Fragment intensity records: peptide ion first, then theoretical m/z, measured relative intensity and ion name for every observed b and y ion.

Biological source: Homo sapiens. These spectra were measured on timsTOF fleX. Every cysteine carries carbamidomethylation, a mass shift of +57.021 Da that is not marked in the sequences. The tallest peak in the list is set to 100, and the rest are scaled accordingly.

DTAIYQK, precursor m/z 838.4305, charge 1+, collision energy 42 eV
275.171(100) <y2>
551.319(75) <y4>
401.203(68) <b4>
438.235(68) <y3>
692.325(67) <b6>
723.404(47) <y6>
564.266(28) <b5>

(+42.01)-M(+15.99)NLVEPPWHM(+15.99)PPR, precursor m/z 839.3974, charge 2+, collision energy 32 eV
1162.546(100) <y9>
839.398(76) <y6>
839.397(68) <b7>
516.249(59) <b4>
417.180(53) <b3>
742.344(50) <b6>
1261.615(38) <y10>

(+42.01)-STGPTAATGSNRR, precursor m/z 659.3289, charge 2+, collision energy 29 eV
690.364(100) <y6>
761.401(98) <y7>
445.263(91) <y3>
1087.560(83) <y11>
1143.539(71) <b12>
933.486(70) <y9>
832.438(61) <y8>
628.294(55) <b7>
1030.539(49) <y10>

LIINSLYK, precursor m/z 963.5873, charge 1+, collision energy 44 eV
737.419(100) <y6>
510.292(90) <y4>
624.335(87) <y5>
654.418(85) <b6>
817.482(70) <b7>
454.302(57) <b4>
541.334(56) <b5>

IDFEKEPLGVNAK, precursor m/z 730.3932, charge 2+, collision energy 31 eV
698.420(100) <y7>
218.150(90) <y2>
955.557(83) <y9>
762.367(68) <b6>
601.367(63) <y6>
633.324(55) <b5>
1313.674(52) <b12>
827.462(49) <y8>
505.229(46) <b4>
1346.695(42) <y12>
1128.594(35) <b10>
376.187(22) <b3>
332.193(10) <y3>